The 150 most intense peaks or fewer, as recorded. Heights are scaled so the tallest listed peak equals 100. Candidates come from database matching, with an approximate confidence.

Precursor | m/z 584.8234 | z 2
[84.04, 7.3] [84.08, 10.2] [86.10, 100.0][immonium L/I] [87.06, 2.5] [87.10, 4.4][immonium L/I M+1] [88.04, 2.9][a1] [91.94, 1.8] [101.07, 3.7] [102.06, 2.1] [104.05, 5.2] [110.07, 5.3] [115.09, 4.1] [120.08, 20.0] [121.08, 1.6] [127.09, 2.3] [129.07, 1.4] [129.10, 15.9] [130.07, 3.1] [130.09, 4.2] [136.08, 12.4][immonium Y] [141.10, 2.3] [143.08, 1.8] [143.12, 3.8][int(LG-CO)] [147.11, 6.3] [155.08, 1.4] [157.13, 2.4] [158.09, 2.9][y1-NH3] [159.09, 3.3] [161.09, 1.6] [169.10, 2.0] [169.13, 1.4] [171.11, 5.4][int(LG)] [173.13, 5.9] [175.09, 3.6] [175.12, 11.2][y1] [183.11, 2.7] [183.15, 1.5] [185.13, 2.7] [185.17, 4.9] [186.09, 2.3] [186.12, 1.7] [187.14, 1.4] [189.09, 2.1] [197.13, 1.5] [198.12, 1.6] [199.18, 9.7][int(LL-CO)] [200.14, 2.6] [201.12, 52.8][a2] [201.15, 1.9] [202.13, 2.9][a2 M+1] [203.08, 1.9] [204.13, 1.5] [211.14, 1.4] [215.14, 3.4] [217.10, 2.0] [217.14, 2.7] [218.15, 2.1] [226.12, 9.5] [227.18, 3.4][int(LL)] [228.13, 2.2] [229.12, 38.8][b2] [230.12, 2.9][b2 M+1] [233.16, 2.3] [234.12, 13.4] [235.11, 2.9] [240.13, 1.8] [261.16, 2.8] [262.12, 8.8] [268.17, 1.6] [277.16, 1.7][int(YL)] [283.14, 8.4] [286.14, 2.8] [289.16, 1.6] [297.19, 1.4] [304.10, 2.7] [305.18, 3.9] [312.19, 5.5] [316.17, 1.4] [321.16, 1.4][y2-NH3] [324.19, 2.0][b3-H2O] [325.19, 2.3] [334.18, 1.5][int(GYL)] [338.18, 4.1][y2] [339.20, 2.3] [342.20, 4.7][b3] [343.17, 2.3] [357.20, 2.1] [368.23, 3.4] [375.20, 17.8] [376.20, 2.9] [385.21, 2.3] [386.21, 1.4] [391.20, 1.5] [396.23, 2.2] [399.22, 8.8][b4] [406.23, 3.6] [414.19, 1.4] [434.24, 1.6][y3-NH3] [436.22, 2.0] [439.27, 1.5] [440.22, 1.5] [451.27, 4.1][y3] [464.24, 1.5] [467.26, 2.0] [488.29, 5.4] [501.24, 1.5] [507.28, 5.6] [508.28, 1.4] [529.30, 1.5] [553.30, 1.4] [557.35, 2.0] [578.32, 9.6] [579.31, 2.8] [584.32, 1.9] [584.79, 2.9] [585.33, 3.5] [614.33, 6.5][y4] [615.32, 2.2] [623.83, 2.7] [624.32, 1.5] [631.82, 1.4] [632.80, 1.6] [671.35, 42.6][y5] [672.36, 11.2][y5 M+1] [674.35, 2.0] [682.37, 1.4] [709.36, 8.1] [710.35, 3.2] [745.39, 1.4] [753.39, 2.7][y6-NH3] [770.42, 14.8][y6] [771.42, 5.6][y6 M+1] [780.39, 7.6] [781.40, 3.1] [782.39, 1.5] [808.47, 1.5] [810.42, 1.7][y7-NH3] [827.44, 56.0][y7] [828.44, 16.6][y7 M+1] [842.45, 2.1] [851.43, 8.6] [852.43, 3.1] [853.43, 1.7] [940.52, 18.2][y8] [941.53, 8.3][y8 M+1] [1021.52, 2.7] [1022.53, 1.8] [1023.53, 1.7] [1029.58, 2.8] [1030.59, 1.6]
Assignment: DLLGVGYLYR
Probability: 99%
Precursor error: +2.9 ppm | Bonds covered: 8 of 9 | Precursor neutral mass: 1167.632 Da | Order not shown by the fragments: D1-L2

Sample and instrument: Biological source: Maribacter sp. MAR_2009_72. The sample: strain: MAR_2009_72 (DSM 29384); material: cells; medium: HaHa_100V with 0.3 g/L casamino acids; treatment: galactose; dose: 2 g/L; time: harvest at OD600 0.25. The proteins were cleaved with trypsin. Instrument: Q Exactive HF; fragmentation: HCD.